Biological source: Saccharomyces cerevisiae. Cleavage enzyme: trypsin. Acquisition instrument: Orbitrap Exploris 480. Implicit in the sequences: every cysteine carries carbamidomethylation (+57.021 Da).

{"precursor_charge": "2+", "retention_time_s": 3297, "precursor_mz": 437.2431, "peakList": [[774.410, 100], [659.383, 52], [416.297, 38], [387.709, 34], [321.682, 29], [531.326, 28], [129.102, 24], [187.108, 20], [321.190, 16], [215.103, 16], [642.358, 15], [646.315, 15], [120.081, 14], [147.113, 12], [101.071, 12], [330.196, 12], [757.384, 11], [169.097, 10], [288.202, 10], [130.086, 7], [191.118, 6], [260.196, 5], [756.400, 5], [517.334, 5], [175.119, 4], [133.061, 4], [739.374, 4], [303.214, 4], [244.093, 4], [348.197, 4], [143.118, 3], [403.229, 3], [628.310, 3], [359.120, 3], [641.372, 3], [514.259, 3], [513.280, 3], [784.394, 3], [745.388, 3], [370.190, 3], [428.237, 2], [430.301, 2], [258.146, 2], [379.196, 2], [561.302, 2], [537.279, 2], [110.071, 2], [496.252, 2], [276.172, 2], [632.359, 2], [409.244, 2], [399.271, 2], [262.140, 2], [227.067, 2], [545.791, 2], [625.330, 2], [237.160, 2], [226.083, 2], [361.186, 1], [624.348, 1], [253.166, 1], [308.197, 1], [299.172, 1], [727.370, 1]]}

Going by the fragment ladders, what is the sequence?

Neutral mass 872.472 Da (precursor m/z 437.2431, 2+).

y series, read from the C-terminus, beginning at water plus a proton (19.018):
y1 147.113: +128.095 = K
y2 303.214: +156.101 = R
y3 416.297: +113.083 = L/I
y4 531.326: +115.029 = D
y5 659.383: +128.057 = Q
y6 774.410: +115.027 = D
Difference between MH+ and the last y ion: 99.07 = V

b-ion series, N-terminus onward, starting at 1.007 (a proton):
b2 215.103: +214.096 = a gap consistent with D + V
b? 727.370: +512.267 = residues left unassigned
How far from the last b ion to MH+ minus water? 128.10 = K

The matching sequence is VDQDLRK, which has a calculated mass of 872.472 Da. The ladders do not distinguish L from I.

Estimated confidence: secure
Ion assignments: y6 = 774.410, y5 = 659.383, y3 = 416.297, y6^2 = 387.709, y5-NH3^2 = 321.682, y4 = 531.326, y1-H2O = 129.102, a2 = 187.108, y5-H2O^2 = 321.190, b2 = 215.103, y5-NH3 = 642.358, y1 = 147.113, immonium Q = 101.071, y5^2 = 330.196, y6-NH3 = 757.384, y1-NH3 = 130.086, y6-H2O = 756.400, y2 = 303.214, internal DQ = 244.093, internal DQD = 359.120, y5-H2O = 641.372, internal QDLR = 513.280, parent-H2O^2 = 428.237, y6-NH3^2 = 379.196, y3-NH3 = 399.271, b6 = 727.370